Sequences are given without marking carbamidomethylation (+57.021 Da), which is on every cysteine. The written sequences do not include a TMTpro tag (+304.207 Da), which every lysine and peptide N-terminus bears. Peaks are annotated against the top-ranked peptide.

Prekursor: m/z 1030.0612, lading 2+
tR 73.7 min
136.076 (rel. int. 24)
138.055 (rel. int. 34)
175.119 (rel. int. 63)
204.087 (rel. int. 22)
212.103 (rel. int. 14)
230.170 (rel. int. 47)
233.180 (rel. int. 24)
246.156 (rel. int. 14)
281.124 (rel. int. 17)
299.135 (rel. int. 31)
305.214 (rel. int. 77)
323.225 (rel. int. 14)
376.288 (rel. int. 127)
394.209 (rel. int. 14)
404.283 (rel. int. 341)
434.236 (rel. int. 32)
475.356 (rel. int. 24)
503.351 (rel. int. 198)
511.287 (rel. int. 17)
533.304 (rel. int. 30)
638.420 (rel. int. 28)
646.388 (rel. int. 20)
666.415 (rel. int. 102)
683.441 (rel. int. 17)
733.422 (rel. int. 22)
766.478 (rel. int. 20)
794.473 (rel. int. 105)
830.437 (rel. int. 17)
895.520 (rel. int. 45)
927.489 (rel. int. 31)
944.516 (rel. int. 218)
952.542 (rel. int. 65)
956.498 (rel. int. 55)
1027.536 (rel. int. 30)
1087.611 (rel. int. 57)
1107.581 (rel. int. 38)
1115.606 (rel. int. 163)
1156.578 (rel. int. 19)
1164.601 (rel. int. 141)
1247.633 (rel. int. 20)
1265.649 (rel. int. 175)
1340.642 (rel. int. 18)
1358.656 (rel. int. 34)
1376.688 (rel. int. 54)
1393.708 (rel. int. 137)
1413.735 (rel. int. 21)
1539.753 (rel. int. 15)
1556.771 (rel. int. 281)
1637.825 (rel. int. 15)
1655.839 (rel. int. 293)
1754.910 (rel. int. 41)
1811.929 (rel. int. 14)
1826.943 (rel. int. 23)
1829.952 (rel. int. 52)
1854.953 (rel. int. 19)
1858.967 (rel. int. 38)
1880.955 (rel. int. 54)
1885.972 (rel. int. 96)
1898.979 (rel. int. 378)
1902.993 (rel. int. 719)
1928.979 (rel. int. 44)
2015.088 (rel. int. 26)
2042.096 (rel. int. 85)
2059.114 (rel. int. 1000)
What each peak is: imm Y 136.08, y1 175.12, PN internal 212.10, y2 246.16, PNS-H2O internal 281.12, PNS internal 299.14, intact tag 305.21, a1 376.29, b1 404.28, y4 434.24, a2 475.36, b2 503.35, PNSIV internal 511.29, y5 533.30, a3 638.42, y6 646.39, b3 666.42, y7 733.42, a4 766.48, b4 794.47, y8-NH3 830.44, b5 895.52, y9-NH3 927.49, y9 944.52, b6 952.54, a7 1087.61, y10 1107.58, b7 1115.61, y11 1164.60, y12-H2O 1247.63, y12 1265.65, y13-NH3 1376.69, y13 1393.71, b10 1413.74, y14-NH3 1539.75, y14 1556.77, y15-H2O 1637.83, y15 1655.84, precursor 2059.11
Possible sequences:
- VVYQTGYPNSIVSTAR 99%
Modifications: only the fixed ones; Matched intensity: 68%; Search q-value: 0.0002; Source protein: SKI3 subunit of superkiller complex (Skic3, D3ZL50); Neutral mass: 2058.108 Da

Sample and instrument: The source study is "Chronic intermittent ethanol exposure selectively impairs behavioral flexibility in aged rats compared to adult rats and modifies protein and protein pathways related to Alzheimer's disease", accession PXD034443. The sample comes from Rattus norvegicus. Experimental condition: material: hippocampus; time: young adult (8 weeks old at start); tmt mix: ethanol gavage and water gavage rats; fraction: 9. The peptides result from digestion with trypsin. Instrument used: Q Exactive HF.